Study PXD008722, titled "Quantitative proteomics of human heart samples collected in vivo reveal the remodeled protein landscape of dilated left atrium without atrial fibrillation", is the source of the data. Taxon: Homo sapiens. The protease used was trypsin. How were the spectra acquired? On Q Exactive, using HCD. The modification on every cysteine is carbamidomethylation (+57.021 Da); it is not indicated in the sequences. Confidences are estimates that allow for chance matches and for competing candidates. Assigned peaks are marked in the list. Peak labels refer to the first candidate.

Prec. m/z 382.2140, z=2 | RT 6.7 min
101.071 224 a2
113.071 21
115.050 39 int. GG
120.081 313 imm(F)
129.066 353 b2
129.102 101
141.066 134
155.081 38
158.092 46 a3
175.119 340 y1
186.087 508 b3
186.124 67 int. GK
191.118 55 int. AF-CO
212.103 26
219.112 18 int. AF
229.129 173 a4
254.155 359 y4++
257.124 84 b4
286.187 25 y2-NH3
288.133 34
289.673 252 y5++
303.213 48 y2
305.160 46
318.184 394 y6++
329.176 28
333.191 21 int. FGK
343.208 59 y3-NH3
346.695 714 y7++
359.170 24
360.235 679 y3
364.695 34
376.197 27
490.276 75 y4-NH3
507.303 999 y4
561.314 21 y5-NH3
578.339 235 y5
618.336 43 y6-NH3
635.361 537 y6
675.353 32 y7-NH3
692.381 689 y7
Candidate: AGGAFGKR
Confidence: 0.99
PTMs: none | Mass error: -0.3 ppm | Intensity explained: 94% | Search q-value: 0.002 | Taxon: Homo sapiens | Neutral mass: 762.413 Da